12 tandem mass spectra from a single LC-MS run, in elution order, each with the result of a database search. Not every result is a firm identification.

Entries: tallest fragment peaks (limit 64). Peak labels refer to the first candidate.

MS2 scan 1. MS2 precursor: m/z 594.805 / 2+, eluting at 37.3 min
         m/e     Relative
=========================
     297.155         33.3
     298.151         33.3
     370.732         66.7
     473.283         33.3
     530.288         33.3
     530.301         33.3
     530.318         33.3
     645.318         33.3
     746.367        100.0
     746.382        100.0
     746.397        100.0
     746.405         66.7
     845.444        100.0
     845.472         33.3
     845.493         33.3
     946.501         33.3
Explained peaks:
473.283 y5
530.301 y6
746.382 y8
845.444 y9
946.501 y10
Interpretation: AGNTVTDGGAVAR
Assignment confidence: 90%
Matched intensity: 35% | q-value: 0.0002 | From protein: Uncharacterized protein (CHLRE_02g087150v5, A0A2K3E125) | Protein positions: 360-372 | Taxon: Chlamydomonas reinhardtii | Order not shown by the fragments: A1-N3, T6-D7, G9-R13

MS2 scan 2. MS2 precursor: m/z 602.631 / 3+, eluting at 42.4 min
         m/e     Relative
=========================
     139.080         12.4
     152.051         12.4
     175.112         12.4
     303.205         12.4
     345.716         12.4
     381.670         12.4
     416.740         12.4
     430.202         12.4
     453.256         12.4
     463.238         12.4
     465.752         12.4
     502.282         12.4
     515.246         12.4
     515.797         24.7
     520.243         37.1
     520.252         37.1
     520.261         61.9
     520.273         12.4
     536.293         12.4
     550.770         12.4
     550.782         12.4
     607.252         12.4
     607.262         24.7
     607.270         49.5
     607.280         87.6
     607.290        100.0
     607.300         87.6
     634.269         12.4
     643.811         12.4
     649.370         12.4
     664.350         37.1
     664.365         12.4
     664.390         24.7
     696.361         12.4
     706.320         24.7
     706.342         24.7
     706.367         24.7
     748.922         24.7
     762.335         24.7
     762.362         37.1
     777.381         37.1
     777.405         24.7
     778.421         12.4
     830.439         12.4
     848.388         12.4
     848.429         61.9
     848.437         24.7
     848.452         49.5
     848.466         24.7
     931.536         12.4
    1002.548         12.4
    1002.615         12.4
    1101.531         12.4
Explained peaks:
520.243 y5
607.280 y6
706.342 y7
777.381 y8
848.429 y9
634.269 b6
762.335 b7
381.670 b7++
430.202 b8++
515.246 b10++
550.770 b11++
643.811 b13++
536.293 b6-H3PO4
664.350 b7-H3PO4
1002.548 b11-H3PO4
453.256 int(PARQ)
Interpretation: AAS(ph)PARQPVAAVSGSNSR
Assignment confidence: 90%
Matched intensity: 32% | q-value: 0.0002 | From protein: Rhodanese domain-containing protein (CHLRE_09g416850v5, A0A2K3DG19) | Protein positions: 1183-1200 | Taxon: Chlamydomonas reinhardtii | Order not shown by the fragments: A1-R6, G14-R18

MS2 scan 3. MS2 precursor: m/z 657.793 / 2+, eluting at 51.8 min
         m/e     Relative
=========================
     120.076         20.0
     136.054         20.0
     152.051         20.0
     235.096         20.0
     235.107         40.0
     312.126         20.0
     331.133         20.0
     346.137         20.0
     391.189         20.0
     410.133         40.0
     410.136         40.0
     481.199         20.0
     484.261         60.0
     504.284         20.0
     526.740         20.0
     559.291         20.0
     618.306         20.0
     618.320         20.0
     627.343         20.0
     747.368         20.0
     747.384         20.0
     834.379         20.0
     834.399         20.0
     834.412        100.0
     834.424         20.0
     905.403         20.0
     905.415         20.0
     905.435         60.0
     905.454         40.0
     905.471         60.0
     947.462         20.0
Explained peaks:
391.189 y3
504.284 y4
618.320 y5
747.368 y6
834.399 y7
905.435 y8
526.740 y9++
410.136 b3
235.107 a2
Interpretation: DFM(ox)ASENLTDR
Assignment confidence: 99%
Matched intensity: 29% | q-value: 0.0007 | From protein: Maintenance of Photosystem II under High light 2 C-terminal domain-containing protein (CHLRE_06g256250v5, A8HY43) | Protein positions: 81-91 | Taxon: Chlamydomonas reinhardtii | Order not shown by the fragments: D1-F2, T9-R11

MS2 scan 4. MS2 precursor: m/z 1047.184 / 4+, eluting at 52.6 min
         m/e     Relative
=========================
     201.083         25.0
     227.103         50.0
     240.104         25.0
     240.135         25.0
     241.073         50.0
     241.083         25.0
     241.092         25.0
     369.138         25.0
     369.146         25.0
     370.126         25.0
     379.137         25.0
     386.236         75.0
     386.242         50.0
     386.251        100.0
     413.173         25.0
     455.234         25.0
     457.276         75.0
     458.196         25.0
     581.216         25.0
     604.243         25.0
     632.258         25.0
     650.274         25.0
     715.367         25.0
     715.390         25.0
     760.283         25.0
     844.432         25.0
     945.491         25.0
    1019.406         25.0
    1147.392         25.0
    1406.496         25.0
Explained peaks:
386.242 y4
457.276 y5
715.367 y7
760.283 b7
Interpretation: SGAYDHEEEEEEAQQEEAEEQPEAS(ph)EEATEEEAPAAK
Assignment confidence: 30%
Could also be: SGAYDHEEEEEEAQQEEAEEQPEASEEAT(ph)EEEAPAAK, probability 20%; S(ph)GAYDHEEEEEEAQQEEAEEQPEASEEATEEEAPAAK, probability 5%

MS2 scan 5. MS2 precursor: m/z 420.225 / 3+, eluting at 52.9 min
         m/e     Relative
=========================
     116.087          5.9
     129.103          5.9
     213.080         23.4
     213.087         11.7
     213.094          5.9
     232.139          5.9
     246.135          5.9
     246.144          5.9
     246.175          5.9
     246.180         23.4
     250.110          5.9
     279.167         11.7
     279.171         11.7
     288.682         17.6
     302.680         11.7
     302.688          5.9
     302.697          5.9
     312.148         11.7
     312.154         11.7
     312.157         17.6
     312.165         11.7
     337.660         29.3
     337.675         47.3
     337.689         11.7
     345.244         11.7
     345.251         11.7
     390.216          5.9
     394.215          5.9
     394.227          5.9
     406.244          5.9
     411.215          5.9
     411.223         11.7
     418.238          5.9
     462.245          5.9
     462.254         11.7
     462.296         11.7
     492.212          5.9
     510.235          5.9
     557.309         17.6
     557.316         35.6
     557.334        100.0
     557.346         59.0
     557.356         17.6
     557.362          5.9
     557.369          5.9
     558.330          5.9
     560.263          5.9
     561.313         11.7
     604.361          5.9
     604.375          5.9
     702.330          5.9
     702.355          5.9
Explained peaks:
246.180 y2
345.251 y3
557.334 y5
279.167 y5++
702.330 b6
129.103 y1-H2O
394.215 b4-H3PO4
604.361 b6-H3PO4
302.680 b6-H3PO4++
312.154 int(PDV)
411.223 int(PDVV)
Interpretation: GPRT(ph)PLPDVVK
Assignment confidence: 98%
Matched intensity: 29% | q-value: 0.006 | From protein: 40S ribosomal protein S3 (CHLRE_02g102250v5, A0A2K3E2C7) | Protein positions: 156-166 | Taxon: Chlamydomonas reinhardtii | Order not shown by the fragments: G1-L6, P7-D8, V10-K11

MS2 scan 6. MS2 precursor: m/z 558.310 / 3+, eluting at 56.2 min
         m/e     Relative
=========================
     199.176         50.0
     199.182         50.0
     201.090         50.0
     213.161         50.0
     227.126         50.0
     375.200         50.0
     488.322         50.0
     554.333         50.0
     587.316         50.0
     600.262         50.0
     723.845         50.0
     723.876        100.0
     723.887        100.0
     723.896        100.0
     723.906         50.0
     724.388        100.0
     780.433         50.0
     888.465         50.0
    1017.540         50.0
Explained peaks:
488.322 y4
888.465 y8
1017.540 y9
587.316 y11++
723.876 y14++
780.433 y15++
199.182 a2
Interpretation: ILSSVGVEAEAEKVNK
Assignment confidence: 90%
Matched intensity: 35% | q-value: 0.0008 | From protein: Uncharacterized protein (CHLRE_02g143050v5, A8J0R4) | Protein positions: 26-41 | Taxon: Chlamydomonas reinhardtii | Order not shown by the fragments: S3-V5, G6-V7, A9-E12, K13-K16

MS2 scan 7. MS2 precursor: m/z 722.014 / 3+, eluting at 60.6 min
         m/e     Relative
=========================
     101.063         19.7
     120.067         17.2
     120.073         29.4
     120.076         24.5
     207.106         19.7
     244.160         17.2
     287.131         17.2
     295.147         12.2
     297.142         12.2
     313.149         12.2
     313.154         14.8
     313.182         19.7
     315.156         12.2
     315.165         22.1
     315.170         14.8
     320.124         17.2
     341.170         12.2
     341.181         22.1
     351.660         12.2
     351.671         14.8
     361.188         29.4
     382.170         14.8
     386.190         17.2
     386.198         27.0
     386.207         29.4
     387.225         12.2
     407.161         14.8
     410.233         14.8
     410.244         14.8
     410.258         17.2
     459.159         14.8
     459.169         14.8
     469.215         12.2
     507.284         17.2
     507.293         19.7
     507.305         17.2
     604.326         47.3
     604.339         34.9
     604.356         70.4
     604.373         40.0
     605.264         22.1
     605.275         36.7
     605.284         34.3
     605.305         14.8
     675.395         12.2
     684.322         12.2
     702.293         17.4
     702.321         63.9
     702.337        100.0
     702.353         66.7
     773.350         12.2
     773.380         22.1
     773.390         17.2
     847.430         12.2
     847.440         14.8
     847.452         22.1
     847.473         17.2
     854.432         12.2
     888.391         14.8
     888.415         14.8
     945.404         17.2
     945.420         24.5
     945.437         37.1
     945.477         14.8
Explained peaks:
605.275 y5
702.321 y6
351.660 y6++
773.350 y7
888.391 y8
945.404 y9
315.165 b3
386.207 b4
313.182 y3-H3PO4
410.244 y4-H3PO4
507.293 y5-H3PO4
604.339 y6-H3PO4
684.322 y6-H2O
675.395 y7-H3PO4
847.430 y9-H3PO4
313.149 int(PGGT)
320.124 int(FGD)
459.159 int(PPPS(ph))
Interpretation: VSQAPGGTSSISFGDAPPPS(ph)PK
Assignment confidence: 90%
Matched intensity: 26% | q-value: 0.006 | From protein: EF-hand domain-containing protein (CHLRE_03g197500v5, A0A2K3DYQ5) | Protein positions: 13-34 | Taxon: Chlamydomonas reinhardtii | Order not shown by the fragments: V1-Q3, P5-F13, P18-K22

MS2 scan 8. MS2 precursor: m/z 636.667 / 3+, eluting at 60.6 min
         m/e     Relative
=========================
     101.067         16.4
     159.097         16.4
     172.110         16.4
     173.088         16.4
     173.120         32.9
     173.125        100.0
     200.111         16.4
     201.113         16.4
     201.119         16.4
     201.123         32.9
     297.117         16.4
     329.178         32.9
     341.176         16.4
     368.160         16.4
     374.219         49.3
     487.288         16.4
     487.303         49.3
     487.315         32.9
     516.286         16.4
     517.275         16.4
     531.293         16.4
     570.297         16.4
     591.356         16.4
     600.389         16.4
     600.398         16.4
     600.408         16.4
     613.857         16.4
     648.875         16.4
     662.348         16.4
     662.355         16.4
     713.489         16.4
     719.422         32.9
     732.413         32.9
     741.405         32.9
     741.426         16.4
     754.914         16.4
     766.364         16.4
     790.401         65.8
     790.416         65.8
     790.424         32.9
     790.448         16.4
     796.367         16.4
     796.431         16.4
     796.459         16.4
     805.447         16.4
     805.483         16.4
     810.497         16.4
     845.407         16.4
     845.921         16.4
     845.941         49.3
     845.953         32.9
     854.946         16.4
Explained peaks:
374.219 y3
487.303 y4
600.389 y5
662.348 y11++
790.401 y14++
201.123 b2
329.178 b3
810.497 y7-H2O
648.875 y12-H3PO4++
741.405 y14-H3PO4++
805.447 y15-H3PO4++
845.921 y15-NH3++
662.355 b13-H3PO4++
Interpretation: SLQANAGTT(ph)RDLLIAQR
Assignment confidence: 50%
Could also be: SLQANAGT(ph)TRDLLIAQR, probability 35%
From protein: Uncharacterized protein (CHLRE_10g428650v5, A0A2K3D9N8) | Protein positions: 623-639 | Taxon: Chlamydomonas reinhardtii

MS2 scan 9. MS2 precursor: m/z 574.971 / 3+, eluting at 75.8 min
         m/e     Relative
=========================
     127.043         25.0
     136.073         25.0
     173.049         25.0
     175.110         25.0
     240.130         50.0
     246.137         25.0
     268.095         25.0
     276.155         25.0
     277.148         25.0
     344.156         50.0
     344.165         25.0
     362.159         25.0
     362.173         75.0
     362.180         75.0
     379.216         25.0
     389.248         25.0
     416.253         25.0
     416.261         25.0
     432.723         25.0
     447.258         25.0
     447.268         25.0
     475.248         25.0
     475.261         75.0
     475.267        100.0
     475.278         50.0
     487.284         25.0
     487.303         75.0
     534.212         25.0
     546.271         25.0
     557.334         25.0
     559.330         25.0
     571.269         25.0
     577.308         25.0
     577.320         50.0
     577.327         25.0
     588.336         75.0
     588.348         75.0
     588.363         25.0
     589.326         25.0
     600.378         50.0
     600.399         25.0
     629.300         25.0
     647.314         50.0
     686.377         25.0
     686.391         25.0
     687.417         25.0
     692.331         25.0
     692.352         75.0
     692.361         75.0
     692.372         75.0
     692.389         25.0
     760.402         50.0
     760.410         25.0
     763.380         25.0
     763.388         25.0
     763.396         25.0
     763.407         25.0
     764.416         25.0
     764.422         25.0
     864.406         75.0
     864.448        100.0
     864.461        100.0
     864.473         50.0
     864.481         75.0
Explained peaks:
276.155 y2
389.248 y3
577.320 y5
692.352 y6
763.380 y7
864.448 y8
432.723 y8++
534.212 b5
647.314 b6
760.402 b7
629.300 b6-H2O
Interpretation: GDPTYLIVTADSTIEK
Assignment confidence: 90%
Matched intensity: 18% | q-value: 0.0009 | From protein: Cytochrome b6-f complex iron-sulfur subunit, chloroplastic (petC, P49728) | Protein positions: 112-127 | Taxon: Chlamydomonas reinhardtii | Order not shown by the fragments: G1-Y5, S12-T13, E15-K16

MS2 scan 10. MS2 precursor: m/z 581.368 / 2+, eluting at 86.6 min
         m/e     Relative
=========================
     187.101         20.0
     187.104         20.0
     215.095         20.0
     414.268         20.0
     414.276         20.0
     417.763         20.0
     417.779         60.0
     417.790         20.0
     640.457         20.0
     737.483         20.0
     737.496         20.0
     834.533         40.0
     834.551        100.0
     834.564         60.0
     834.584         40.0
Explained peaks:
414.268 y4
737.496 y7
834.551 y8
417.779 y8++
187.104 a2
Interpretation: DVLPPLLPGLK
Assignment confidence: 90%
Matched intensity: 44% | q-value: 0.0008 | From protein: Thylakoid membrane protein (CHLRE_16g665250v5, A8JF87) | Protein positions: 261-271 | Taxon: Chlamydomonas reinhardtii | Order not shown by the fragments: D1-L3, P5-L7, P8-K11

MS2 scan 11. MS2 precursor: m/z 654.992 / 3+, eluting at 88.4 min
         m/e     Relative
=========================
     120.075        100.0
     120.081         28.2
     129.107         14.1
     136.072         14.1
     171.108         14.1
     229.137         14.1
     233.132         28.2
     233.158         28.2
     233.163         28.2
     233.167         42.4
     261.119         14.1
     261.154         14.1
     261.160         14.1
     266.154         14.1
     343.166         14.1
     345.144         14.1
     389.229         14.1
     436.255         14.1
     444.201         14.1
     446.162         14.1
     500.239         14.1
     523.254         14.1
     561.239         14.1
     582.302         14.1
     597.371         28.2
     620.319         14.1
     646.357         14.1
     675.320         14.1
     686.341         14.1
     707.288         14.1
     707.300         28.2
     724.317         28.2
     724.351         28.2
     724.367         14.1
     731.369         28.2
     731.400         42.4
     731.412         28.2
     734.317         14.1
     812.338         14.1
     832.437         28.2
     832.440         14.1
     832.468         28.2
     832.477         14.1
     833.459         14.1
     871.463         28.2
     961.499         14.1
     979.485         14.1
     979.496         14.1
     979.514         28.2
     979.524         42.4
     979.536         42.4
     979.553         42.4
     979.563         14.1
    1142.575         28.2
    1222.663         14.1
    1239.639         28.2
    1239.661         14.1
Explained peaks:
731.400 y6
832.440 y7
979.514 y8
1142.575 y9
1239.639 y10
620.319 y10++
261.160 b2
523.254 b4
961.499 y8-H2O
707.300 b6-NH3
233.167 a2
345.144 int(TNE)
120.081 immonium F
Interpretation: FLFDSNPYFTNEVLEK
Assignment confidence: 90%
Matched intensity: 25% | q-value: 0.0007 | From protein: Uncharacterized protein (CHLRE_09g416350v5, A8J513) | Protein positions: 153-168 | Taxon: Chlamydomonas reinhardtii | Order not shown by the fragments: F1-L2, F3-D4, S5-N6, N11-K16

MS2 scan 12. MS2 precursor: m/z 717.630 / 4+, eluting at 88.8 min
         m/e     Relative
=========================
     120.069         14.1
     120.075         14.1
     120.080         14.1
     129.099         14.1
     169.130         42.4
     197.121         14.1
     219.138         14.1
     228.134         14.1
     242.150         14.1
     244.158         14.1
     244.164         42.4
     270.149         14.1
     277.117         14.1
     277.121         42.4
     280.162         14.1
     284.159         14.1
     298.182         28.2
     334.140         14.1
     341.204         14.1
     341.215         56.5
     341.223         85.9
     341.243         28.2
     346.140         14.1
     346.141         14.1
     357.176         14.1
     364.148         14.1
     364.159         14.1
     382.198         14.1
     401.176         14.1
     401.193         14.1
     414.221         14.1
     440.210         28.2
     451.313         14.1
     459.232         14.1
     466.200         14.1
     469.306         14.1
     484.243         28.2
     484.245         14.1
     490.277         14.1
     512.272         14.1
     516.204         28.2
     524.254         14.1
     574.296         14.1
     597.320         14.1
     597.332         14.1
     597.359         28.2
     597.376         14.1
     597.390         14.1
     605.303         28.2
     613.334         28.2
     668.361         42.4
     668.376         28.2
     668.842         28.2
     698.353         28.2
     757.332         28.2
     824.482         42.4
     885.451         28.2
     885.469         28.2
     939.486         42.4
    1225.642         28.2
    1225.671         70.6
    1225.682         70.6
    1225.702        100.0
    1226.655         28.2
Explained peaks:
244.164 y2
341.215 y3
469.306 y4
597.376 y6
1225.642 y12
613.334 y12++
512.272 b5
939.486 b10
668.361 y13-H2O++
668.842 y13-NH3++
284.159 a3
228.134 int(AGV)
242.150 int(IAG)
346.140 int(FES-H2O)
357.176 int(DLGA)
364.148 int(FES)
484.243 int(PVTGE)
120.080 immonium F
Interpretation: VDPVTGEIAGVFESIQPSDTDLGAKPPK
Assignment confidence: 90%
Matched intensity: 27% | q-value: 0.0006 | Order not shown by the fragments: V1-T5, G6-G10, V11-Q16, P17-L22, G23-A24, P27-K28

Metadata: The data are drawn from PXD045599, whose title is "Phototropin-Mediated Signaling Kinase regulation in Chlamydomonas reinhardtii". Source species: Chlamydomonas reinhardtii. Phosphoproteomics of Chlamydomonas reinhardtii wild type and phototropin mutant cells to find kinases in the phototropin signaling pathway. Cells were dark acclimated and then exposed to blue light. The proteins were cleaved with trypsin. Instrument used: TripleTOF 5600.